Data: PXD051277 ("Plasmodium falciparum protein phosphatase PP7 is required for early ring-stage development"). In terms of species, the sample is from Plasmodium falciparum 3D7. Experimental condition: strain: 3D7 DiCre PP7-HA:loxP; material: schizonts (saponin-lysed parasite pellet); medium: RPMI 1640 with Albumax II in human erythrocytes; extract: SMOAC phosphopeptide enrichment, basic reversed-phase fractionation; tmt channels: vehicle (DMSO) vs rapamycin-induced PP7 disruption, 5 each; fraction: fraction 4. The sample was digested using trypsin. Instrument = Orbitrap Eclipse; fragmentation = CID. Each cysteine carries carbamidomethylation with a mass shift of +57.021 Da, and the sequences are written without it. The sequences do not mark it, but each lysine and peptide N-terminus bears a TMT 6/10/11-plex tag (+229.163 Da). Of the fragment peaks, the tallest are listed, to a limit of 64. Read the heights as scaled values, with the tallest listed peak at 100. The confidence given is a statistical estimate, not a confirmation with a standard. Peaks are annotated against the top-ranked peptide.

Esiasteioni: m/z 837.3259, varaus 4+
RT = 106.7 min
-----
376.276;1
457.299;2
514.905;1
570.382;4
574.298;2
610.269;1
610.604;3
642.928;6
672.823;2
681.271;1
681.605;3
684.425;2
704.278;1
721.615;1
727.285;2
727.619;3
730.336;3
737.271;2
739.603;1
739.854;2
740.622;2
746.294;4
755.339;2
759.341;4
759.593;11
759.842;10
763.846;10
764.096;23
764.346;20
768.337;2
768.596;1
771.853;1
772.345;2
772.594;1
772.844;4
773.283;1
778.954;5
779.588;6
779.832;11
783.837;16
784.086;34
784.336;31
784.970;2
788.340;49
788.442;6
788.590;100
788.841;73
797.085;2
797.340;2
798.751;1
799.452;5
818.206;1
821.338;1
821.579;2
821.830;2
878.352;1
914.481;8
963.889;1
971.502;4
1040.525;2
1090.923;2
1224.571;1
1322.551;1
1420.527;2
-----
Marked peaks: [(376.276, "y1 +K"), (672.823, "y8(2+)"), (730.336, "y9(2+) +D"), (878.352, "y11(2+) +DT[+79.9663]"), (963.889, "y13(2+) +GN"), (642.928, "y13(3+)"), (681.271, "y14(3+) +D"), (457.299, "b2 +NI"), (570.382, "b3 +L"), (684.425, "b4 +N"), (799.452, "b5 +D"), (914.481, "b6 +D"), (971.502, "b7 +G"), (1420.527, "b10 +S[+79.9663]S[+79.9663]D"), (574.298, "y7-H3PO4(2+)"), (771.853, "y10-H3PO4(2+)"), (1040.525, "b8-H3PO4"), (1322.551, "b10-H3PO4"), (681.605, "y14(3+)+i")]
Peptide candidates:
#1 NILNDDGS[+79.9663]S[+79.9663]DGNDT[+79.9663]DVHS[+79.9663]M[+15.9949]FDRK, 90%
Monoisotopic mass: 3345.2742 Da | Error: +0.1 ppm | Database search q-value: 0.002 | Protein's organism: Plasmodium falciparum